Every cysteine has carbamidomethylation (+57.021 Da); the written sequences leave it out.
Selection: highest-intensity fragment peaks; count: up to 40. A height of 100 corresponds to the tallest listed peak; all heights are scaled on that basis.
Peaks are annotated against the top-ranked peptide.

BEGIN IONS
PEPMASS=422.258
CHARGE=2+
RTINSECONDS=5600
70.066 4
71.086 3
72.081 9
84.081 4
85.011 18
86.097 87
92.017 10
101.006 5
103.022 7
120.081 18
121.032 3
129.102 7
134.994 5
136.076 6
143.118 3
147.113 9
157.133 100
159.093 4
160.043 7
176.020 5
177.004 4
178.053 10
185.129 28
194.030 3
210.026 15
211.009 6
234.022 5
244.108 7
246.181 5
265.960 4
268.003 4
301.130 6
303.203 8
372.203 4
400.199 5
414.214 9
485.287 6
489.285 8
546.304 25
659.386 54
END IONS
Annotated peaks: [(147.113, "y1"), (246.181, "y2"), (303.203, "y3"), (489.285, "y4"), (546.304, "y5"), (659.386, "y6"), (185.129, "b2"), (129.102, "y1-H2O"), (157.133, "a2"), (244.108, "int GW"), (301.130, "int GWG"), (400.199, "int GWGV"), (414.214, "int LGWG"), (72.081, "imm(V)"), (84.081, "imm(K-NH3)"), (86.097, "imm(L/I)"), (159.093, "imm(W)")]
Putative peptide: AILGWGVK
Est. probability: 0.99
PTMs: none
Chemical formula: C41H66N10O9
Share of listed intensity explained: 71%
Cleavages seen: 6 of 7
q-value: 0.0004
Residues whose order the peaks leave open: A1-I2

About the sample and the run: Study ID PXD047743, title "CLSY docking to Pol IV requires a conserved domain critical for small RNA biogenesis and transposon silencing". Organism(s): Arabidopsis thaliana. Sample conditions: material: flowers, immunoprecipitated. Enzyme: trypsin. Instrument = Q Exactive.